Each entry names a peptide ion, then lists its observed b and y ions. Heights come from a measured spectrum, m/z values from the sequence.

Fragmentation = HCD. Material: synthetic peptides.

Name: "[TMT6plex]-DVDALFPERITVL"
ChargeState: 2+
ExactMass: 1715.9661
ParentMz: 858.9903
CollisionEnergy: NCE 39
masses: [132.102, 231.170, 345.197, 444.266, 559.292, 601.403, 630.330, 636.843, 693.385, 743.414, 743.909, 793.443, 827.499, 890.482, 974.567, 1087.651, 1116.578, 1158.688, 1273.715, 1372.783]
heights: [10, 70, 1000, 150, 810, 120, 450, 90, 10, 440, 30, 20, 110, 260, 60, 30, 20, 200, 30, 40]
assignment: ["y1", "y2", "b1", "b2", "b3", "y5", "b4", "b9^2", "b10^2", "b5", "b11^2", "b12^2", "y7", "b6", "y8", "y9", "b8", "y10", "y11", "y12"]

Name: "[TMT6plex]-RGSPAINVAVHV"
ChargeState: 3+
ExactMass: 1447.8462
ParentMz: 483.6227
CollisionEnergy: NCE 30
masses: [255.145, 265.666, 349.711, 354.214, 406.253, 425.251, 463.274, 512.809, 548.327, 597.861, 638.362, 666.391, 698.415, 811.499, 925.542, 1095.647]
heights: [330, 10, 40, 30, 40, 30, 290, 410, 1000, 580, 20, 20, 20, 20, 30, 50]
assignment: ["y2", "b3^2", "b5^2", "y3", "b6^2", "y4", "b7^2", "b8^2", "b9^2", "b10^2", "y6", "b11^2", "b5", "b6", "b7", "b9"]

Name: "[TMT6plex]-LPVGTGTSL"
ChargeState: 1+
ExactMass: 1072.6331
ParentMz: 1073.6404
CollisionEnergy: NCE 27
masses: [343.254, 440.307, 478.251, 535.272, 539.375, 596.397, 634.341, 697.445, 731.393, 754.466, 855.514, 942.546]
heights: [500, 40, 20, 60, 250, 80, 10, 120, 1000, 70, 120, 140]
assignment: ["b1", "b2", "y5", "y6", "b3", "b4", "y7", "b5", "y8", "b6", "b7", "b8"]

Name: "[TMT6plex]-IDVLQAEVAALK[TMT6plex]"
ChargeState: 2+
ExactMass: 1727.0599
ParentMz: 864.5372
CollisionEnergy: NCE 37
masses: [343.254, 376.276, 458.281, 489.360, 557.350, 560.397, 631.434, 670.434, 730.502, 798.492, 859.545, 869.529, 930.582, 998.572, 1058.641, 1097.640, 1168.677, 1171.725, 1239.715, 1270.793, 1352.799, 1385.820]
heights: [240, 520, 1000, 300, 500, 330, 380, 430, 240, 420, 200, 240, 290, 410, 220, 230, 220, 180, 160, 130, 70, 130]
assignment: ["b1", "y1", "b2", "y2", "b3", "y3", "y4", "b4", "y5", "b5", "y6", "b6", "y7", "b7", "y8", "b8", "b9", "y9", "b10", "y10", "b11", "y11"]

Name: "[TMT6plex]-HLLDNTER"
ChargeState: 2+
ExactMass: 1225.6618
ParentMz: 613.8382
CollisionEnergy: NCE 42
masses: [175.119, 304.162, 354.716, 367.229, 411.737, 480.313, 519.252, 593.397, 634.279, 708.424, 747.363, 822.467, 860.447]
heights: [960, 120, 80, 900, 70, 560, 1000, 190, 140, 380, 170, 160, 250]
assignment: ["y1", "y2", "b4^2", "b1", "b5^2", "b2", "y4", "b3", "y5", "b4", "y6", "b5", "y7"]

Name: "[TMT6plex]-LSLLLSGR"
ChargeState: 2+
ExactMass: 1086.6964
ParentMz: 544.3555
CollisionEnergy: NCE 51
masses: [175.119, 232.140, 319.172, 343.254, 430.286, 432.257, 543.370, 545.341, 656.454, 658.425, 745.457, 769.539]
heights: [500, 140, 140, 370, 1000, 100, 730, 70, 230, 40, 70, 20]
assignment: ["y1", "y2", "y3", "b1", "b2", "y4", "b3", "y5", "b4", "y6", "y7", "b5"]